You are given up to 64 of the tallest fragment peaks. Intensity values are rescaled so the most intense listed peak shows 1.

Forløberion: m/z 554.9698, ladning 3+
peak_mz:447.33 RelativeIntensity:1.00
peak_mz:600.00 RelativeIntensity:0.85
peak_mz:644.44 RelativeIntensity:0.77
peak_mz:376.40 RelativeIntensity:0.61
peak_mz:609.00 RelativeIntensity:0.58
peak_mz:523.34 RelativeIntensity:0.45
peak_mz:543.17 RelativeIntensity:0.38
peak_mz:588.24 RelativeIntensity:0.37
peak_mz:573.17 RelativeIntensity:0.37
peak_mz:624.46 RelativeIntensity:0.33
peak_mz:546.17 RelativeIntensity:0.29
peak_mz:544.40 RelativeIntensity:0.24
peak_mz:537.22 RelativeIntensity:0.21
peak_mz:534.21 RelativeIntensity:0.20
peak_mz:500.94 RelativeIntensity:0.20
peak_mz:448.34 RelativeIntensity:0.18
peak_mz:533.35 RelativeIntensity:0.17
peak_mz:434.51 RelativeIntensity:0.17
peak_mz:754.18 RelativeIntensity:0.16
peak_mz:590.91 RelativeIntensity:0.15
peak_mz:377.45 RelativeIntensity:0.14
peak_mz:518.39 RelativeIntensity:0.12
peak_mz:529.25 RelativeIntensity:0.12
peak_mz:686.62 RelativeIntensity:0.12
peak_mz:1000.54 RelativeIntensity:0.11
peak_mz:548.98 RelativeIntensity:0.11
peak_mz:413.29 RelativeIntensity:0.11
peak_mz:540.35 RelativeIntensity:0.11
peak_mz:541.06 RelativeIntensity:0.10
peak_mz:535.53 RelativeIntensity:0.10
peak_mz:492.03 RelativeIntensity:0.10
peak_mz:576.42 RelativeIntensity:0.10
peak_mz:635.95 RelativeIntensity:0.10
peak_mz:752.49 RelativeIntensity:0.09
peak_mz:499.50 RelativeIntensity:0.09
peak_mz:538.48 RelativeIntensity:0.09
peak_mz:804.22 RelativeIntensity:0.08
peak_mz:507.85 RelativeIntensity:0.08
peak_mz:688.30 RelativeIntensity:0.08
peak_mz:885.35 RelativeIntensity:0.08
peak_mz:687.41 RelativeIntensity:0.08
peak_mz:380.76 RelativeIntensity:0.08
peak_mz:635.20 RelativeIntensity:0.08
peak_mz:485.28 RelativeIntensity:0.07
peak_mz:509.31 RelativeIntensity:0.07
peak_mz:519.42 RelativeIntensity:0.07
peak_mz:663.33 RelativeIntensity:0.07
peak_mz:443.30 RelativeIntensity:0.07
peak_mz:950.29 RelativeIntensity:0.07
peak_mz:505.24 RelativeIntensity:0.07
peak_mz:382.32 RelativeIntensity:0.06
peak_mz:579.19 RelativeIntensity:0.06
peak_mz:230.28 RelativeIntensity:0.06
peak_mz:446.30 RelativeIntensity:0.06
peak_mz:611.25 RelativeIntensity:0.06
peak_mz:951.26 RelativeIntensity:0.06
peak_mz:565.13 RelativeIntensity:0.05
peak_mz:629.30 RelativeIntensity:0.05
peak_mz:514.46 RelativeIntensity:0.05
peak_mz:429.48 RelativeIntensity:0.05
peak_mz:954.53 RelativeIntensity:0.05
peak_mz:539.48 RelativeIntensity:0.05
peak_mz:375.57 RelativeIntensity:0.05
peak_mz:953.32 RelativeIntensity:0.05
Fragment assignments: 376.40 y1; 447.33 y2; 576.42 y3; 663.33 y4; 446.30 y6^2; 538.48 y8^2; 588.24 b4; 885.35 b7; 443.30 b7^2; 1000.54 b8; 500.94 b8^2; 609.00 b10^2; 644.44 b11^2; 434.51 b7-18^2; 492.03 b8-18^2; 535.53 b9-18^2; 600.00 b10-18^2; 548.98 precursor-18^3; 377.45 y1+i; 448.34 y2+i
Candidate peptides:
1) [TMT6plex]-EAGTPSLDSEAK[TMT6plex] [99%]
Modifications: a TMT 6/10/11-plex tag on the N-terminus and a TMT 6/10/11-plex tag on K12
Formula: C65[13C]8H121N15[15N]2O26
Monoisotopic mass: 1661.8878 Da
Intensity explained: 51%
Bonds covered: 7 of 11
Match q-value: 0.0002
Protein: B-cell CLL/lymphoma 9-like protein (BCL9L, Q86UU0)
Protein positions: 126-137
Order not shown by the fragments: E1-T4, P5-S6

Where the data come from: Origin (species): Homo sapiens. Enzymatic digestion was performed using trypsin. Measured on Orbitrap Fusion (CID). Low-resolution MS/MS; allow 0.5 m/z on fragment masses.